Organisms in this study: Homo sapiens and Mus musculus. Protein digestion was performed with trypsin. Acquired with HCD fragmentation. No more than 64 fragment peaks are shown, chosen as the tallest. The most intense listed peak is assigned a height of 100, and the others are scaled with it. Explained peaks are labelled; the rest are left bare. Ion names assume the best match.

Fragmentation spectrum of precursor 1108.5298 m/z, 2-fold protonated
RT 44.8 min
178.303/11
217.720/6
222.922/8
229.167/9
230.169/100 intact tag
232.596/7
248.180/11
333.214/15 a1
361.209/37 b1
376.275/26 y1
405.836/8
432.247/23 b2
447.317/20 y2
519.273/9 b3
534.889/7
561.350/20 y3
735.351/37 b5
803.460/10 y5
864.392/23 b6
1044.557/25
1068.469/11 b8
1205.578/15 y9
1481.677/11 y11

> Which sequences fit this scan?
[+229.1629]-MASTDEFGSEENQNAK[+229.1629] 99%

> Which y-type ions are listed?
y1, y2, y3, y5, y9 and y11.

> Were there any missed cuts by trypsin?
None present.